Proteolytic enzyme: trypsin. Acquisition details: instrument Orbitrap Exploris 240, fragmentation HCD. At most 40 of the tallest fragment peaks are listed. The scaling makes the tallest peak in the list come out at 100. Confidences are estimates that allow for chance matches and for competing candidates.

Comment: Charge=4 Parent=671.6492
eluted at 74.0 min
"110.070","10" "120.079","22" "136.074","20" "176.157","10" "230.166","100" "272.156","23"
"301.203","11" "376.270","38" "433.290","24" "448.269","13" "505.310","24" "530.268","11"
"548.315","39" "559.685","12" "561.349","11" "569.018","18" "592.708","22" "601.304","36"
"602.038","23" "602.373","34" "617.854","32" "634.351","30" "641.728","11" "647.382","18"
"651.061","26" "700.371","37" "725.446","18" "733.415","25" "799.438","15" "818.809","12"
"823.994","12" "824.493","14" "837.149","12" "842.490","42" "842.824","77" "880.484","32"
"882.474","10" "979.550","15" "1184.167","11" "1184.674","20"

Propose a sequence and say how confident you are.
  [TMT6plex]-AFLGSK[TMT6plex]GDK[TMT6plex]LVFVEEK[TMT6plex] (confidence 99%)

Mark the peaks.
120.079 [imm F] | 230.166 [intact tag] | 301.203 [b1] | 376.270 [y1] | 448.269 [b2] | 505.310 [y2] | 561.349 [b3] | 569.018 [b10^3] | 602.038 [b11^3] | 602.373 [b11^3+i] | 617.854 [b8^2] | 634.351 [y3] | 651.061 [b12^3] | 725.446 [y8^2] | 733.415 [y4] | 880.484 [y5] | 979.550 [y6]